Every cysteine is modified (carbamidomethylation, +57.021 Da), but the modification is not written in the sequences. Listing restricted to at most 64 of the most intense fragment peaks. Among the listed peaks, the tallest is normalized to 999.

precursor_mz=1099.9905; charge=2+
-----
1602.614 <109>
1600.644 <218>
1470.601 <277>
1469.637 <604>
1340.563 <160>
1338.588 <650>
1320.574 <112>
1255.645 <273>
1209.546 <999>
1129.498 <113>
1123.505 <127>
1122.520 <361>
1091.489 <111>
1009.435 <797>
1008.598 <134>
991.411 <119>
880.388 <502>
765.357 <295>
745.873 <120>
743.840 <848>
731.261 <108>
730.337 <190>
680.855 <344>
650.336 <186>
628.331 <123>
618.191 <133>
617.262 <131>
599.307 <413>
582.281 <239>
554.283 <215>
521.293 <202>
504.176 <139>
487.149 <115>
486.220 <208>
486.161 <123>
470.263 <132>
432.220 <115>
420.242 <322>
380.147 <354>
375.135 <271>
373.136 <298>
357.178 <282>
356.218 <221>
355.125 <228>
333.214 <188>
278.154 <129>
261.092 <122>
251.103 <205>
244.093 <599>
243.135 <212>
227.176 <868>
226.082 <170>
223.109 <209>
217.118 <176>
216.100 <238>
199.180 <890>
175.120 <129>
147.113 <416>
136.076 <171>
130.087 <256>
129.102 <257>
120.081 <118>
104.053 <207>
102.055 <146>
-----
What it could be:
1. ILENEMMESLEDDETSSVK (almost certain, 99%)
Modifications: none; Monoisotopic mass: 2197.9606 Da; Matched intensity: 70%; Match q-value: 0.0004; Stretches of unproven order: S17-V18
Peak annotations: {"147.11": "y1", "333.21": "y3", "420.24": "y4", "521.29": "y5", "650.34": "y6", "765.36": "y7", "880.39": "y8", "1009.44": "y9", "1122.52": "y10", "1209.55": "y11", "1338.59": "y12", "1469.64": "y13", "227.18": "b2", "356.22": "b3", "470.26": "b4", "599.31": "b5", "730.34": "b6", "129.10": "y1-18", "130.09": "y1-17", "991.41": "y9-18", "1320.57": "y12-18", "582.28": "b5-17", "199.18": "a2", "1091.49": "p-17^2+", "216.10": "internal-EN-28", "226.08": "internal-EN-18", "243.14": "internal-LE", "244.09": "internal-EN", "261.09": "internal-EM", "355.13": "internal-ENE-18", "357.18": "internal-LEN", "373.14": "internal-ENE", "375.14": "internal-NEM", "486.22": "internal-LENE", "504.18": "internal-ENEM", "102.06": "Imm-E", "104.05": "Imm-M"}

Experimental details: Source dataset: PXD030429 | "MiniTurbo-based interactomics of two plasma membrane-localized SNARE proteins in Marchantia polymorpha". The sample under study is from Marchantia polymorpha. The digesting enzyme was trypsin. Recorded with HCD fragmentation (instrument: Q Exactive).